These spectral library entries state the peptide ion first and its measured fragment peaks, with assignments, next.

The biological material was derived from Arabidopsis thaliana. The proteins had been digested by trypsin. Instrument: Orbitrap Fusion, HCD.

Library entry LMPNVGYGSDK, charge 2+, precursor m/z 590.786
86.096 294 imm L/I
101.071 101
102.054 25
104.053 45 imm M
110.071 28
120.081 22
124.112 37
129.102 92 y1-H2O+
130.086 33 y1-NH3+
136.076 58 imm Y
143.081 35
147.112 87 y1+
167.081 33
169.133 781
173.129 103
175.119 33
181.630 135
184.108 48
185.127 27
191.085 42
197.128 69
201.087 57
201.124 110
203.139 219
207.064 53
212.103 462
214.119 25
214.155 30
217.137 623 a2+
219.080 28
226.119 35
227.603 24
228.105 41
228.134 85
242.151 24
245.131 134 b2+
252.108 69
262.141 44 y2+
272.160 28
275.055 56
283.176 33
311.172 148 int. PNV
313.188 64
314.170 56
334.678 32
347.182 33
349.169 33 y3+
351.088 43
357.029 32
365.192 79
368.156 78
383.111 90
401.206 50
403.693 34
406.193 194 y4+
417.690 68
440.801 35
460.215 60 y9-NH3++
460.715 134
461.726 29
468.725 287 y9++
469.226 999
487.242 30
494.235 74
531.256 37 int. PNVGY
559.269 43
569.253 98 y5+
609.263 120
626.278 399 y6+
648.275 41
666.282 88
668.346 406
725.341 246 y7+
726.347 369
735.304 509
736.322 29
753.314 483
781.434 44
790.330 30
791.336 57
795.351 56
808.343 47
822.364 40 y8-NH3+
823.369 88
824.384 79
834.369 239
839.388 185 y8+
840.389 374
852.382 182
869.417 35
910.474 34
919.424 58 b9+
920.394 34
936.438 296 y9+
937.441 984
952.461 36
963.426 43
964.405 45
980.440 398
981.498 76
Est. probability: 0.99

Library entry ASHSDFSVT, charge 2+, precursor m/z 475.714
86.096 58
102.055 245 y1-H2O+
110.071 216 imm H
120.065 999 y1+
120.081 220 imm F
123.263 50
128.076 50
142.265 55
159.112 53
181.632 116
199.108 160
201.124 70 y2-H2O+
219.134 96 y2+
225.099 90 int. SH
227.103 188
278.125 93 b3-H2O+
292.101 70
296.136 180 b3+
326.371 60
338.149 70
340.124 72 int. HSD
343.649 62
383.168 141 b4+
480.183 116 b5-H2O+
498.195 223 b5+
513.278 99
556.212 62
567.216 95
570.890 71
610.331 319
617.266 104 a6+
627.264 83
643.251 117
645.264 270 b6+
666.280 80
696.272 94
704.295 73
714.285 806 b7-H2O+
724.376 184
732.296 295 b7+
813.353 59 b8-H2O+
853.413 81
Est. probability: 0.99

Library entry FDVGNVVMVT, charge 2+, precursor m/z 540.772
86.097 347
87.045 41
87.056 56 imm N
89.061 456
102.056 237 y1-H2O+
104.054 615 imm M
110.073 72
111.046 44
120.067 999 y1+
120.082 441 imm F
127.051 46
133.088 500
155.071 48
158.102 67
172.074 67 int. GN
175.098 41
177.114 120
181.621 146
183.150 47
195.125 91
197.129 43
201.126 201 y2-H2O+
203.124 548 int. VM-CO
214.121 52 int. NV
217.099 95
219.137 562 y2+
226.118 49
231.120 450 int. VM
235.111 136 a2+
239.150 85
248.092 40
263.107 271 b2+
269.152 40
271.144 375 int. VGN
283.180 59
285.165 57
287.152 82
315.101 70
317.152 57
325.191 137
330.188 80 int. VVM
331.181 57
332.171 126 y3-H2O+
342.219 167
353.186 99
362.176 91 b3+
366.192 81
370.215 408 int. VGNV
375.205 43
386.172 84 int. DVGN
394.151 45
407.276 67
416.224 63
424.262 92
429.087 41
431.239 43 y4-H2O+
433.257 43
441.288 52
452.257 85
461.246 42
468.216 63
469.285 157
473.250 58
484.224 92
485.243 171
488.224 43
493.220 111
501.253 71
516.218 141 b5-NH3+
533.242 221 b5+
555.305 69
567.284 89
569.281 62
571.259 77
583.301 94
584.315 113
587.291 145
592.286 93
600.326 71
604.318 103 a6+
607.357 112
614.294 89
615.288 398 b6-NH3+
632.314 746 b6+
670.332 120
686.364 119
698.323 61
703.378 83
713.378 53 b7-H2O+
714.358 373 b7-NH3+
720.253 42
720.443 162
731.384 486 b7+
746.321 74
763.360 131
817.399 63
845.399 102 b8-NH3+
862.433 153 b8+
Est. probability: 0.99

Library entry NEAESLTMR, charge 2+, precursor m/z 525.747
86.096 310 imm L/I
88.039 122
91.039 118
91.653 134
92.503 115
102.055 217 imm E
102.419 105
115.423 121
120.453 113
167.082 305
175.120 165 y1+
179.350 129
186.454 112
195.076 305
199.071 190
216.099 325 a2+
244.093 434 b2+
259.075 453
265.104 125
305.917 126
390.211 186
407.208 187 y3+
505.241 172
542.796 381
582.624 149
593.322 999
607.325 615 y5+
618.316 134
649.862 925
736.367 548 y6+
807.405 966 y7+
814.445 192
Est. probability: 0.99